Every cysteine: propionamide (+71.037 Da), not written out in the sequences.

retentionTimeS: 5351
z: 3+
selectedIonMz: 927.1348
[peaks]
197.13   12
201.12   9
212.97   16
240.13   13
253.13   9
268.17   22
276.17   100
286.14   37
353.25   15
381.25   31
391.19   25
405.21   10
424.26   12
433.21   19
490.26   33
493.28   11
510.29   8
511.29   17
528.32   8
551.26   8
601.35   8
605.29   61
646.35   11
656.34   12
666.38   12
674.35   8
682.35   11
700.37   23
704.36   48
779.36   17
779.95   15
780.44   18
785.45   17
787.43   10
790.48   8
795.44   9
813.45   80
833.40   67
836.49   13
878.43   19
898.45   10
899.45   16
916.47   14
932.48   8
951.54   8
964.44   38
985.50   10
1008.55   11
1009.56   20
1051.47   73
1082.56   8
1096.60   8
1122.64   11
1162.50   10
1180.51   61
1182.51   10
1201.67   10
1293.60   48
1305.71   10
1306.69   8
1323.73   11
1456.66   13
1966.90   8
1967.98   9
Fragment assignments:
276.17 y2 +TR
391.19 y3 +D
490.26 y4 +V
605.29 y5 +D
704.36 y6 +V
833.40 y7 +E
964.44 y8 +M
1051.47 y9 +S
1180.51 y10 +E
1293.60 y11 +L
1456.66 y12 +Y
286.14 b3 +EGV
433.21 b4 +F
700.37 b7 +PGL
813.45 b8 +I
1009.56 b10 +PV
1122.64 b11 +L
1323.73 b13 +NS
1162.50 y10-H2O
682.35 b7-H2O
795.44 b8-H2O
1305.71 b13-H2O
1306.69 b13-NH3
405.21 a4
785.45 a8
197.13 int PV
268.17 int PGL
381.25 int PGLI
424.26 int PVLN
511.29 int PVLNS
674.35 int PVLNSY
Proposed sequence: EGVFPGLIPVLNSYLESMEVDVDTR
ID confidence: 0.99
Lower-ranked matches: none in contention
PTMs: none
Elemental formula: C124H195N29O41S
Error: +1.4 ppm
Matched intensity: 72%
Bond coverage: 17 of 24
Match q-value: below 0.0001

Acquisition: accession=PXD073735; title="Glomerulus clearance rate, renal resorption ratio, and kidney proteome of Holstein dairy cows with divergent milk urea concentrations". Taxon: Bos taurus. Sample details: strain: German Holstein; material: kidney cortex and medulla; medium: total mixed ration, 15% crude protein. The digesting enzyme was trypsin. The instrument used was Q Exactive HF.